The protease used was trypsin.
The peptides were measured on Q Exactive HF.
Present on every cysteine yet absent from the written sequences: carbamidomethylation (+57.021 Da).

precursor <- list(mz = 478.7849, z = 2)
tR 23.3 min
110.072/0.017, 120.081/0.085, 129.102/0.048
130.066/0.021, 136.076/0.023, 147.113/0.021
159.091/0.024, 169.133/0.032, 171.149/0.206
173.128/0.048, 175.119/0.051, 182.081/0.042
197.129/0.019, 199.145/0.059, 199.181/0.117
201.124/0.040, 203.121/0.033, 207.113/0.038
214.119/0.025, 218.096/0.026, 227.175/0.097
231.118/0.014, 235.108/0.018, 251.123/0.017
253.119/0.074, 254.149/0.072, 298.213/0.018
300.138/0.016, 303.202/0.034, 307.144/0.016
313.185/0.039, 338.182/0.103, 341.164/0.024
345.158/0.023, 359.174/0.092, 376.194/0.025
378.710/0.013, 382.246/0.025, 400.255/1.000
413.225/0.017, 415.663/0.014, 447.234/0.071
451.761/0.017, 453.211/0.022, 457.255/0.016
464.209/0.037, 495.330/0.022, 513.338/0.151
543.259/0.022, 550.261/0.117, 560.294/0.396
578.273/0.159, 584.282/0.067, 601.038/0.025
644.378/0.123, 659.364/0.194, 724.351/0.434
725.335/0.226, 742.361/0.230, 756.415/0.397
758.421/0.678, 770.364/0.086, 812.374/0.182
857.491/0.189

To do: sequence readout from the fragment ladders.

Charge 2+ and m/z 478.7849 put the neutral mass of the precursor at 955.555 Da.

Stepping through the y ions from the C-terminus, beginning from water plus a proton (19.018):
y1 147.113: +128.095 = K
y ion 303.202: +156.089 = a mass that would fit R, or G + V
y ion 400.255: +97.053 = P
y ion 513.338: +113.083 = L/I
y ion 644.378: +131.040 = M
y ion 758.421: +114.043 = N
y ion 857.491: +99.070 = V
Going from the last y ion to the whole peptide (MH+): 99.07 = V

Series: b; read from: N-terminus; start: a proton (1.007):
b2 199.145: +198.138 = possibly V + V
b3 313.185: +114.040 = N

That gives VVNMLP<gap 156.089>K; these steps do not settle the rest. L is written for L/I.

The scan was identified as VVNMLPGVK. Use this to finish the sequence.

156.089 = GV (calculated 156.090)
Its calculated mass is 955.552 Da, and the precursor gives 955.555.

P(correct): 99%
Assignments: 400.255 y4 | 758.421 y7 | 171.149 a2 | 857.491 y8 | 513.338 y5 | 644.378 y6 | 359.174 int(NML) | 254.149 int(PGV) | 199.145 b2 | 129.102 y1-H2O | 313.185 b3 | 303.202 y3 | 382.246 y4-H2O | 345.158 int(VNM) | 147.113 y1